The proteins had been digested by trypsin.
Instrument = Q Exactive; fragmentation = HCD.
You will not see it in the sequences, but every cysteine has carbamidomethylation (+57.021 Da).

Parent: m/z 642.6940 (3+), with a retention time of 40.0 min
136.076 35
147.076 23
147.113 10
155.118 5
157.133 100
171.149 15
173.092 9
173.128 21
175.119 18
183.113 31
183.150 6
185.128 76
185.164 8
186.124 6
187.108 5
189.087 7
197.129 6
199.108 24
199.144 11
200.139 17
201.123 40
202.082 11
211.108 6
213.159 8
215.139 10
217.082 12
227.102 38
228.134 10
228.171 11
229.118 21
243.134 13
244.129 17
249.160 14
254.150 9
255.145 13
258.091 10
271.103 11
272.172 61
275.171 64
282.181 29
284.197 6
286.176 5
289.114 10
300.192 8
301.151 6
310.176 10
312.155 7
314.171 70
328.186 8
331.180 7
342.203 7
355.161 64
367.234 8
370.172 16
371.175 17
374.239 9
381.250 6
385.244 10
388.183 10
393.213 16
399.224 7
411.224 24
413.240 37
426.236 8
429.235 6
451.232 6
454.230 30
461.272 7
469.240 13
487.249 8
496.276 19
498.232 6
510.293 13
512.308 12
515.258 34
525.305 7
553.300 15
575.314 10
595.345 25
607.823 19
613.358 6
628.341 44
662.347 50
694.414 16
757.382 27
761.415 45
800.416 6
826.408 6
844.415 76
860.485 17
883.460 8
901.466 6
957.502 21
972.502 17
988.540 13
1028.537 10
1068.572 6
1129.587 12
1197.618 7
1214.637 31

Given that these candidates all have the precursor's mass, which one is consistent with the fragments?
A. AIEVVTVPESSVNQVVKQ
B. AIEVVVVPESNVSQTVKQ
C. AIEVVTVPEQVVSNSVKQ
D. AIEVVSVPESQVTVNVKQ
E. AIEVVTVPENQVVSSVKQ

Candidate C.

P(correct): 99%
Marked peaks:
mz,ion
147.08,y1
157.13,a2
185.13,b2
271.10,internal SNS-H2O
275.17,y2
282.18,internal VVT-H2O
286.18,a3
289.11,internal SNS
300.19,internal VVT
301.15,internal VSN
310.18,internal EVV-H2O
314.17,b3
328.19,internal EVV
342.20,internal IEV
355.16,internal PEQ
374.24,y3
385.24,a4
388.18,internal VSNS
413.24,b4
429.24,internal EVVT
454.23,internal VPEQ
461.27,y4
512.31,b5
553.30,internal PEQVV
575.31,y5
595.35,b6-H2O
607.82,y11^2
613.36,b6
662.35,y6
694.41,b7-H2O
761.42,y7
860.49,y8
988.54,y9
1197.62,y11-NH3
1214.64,y11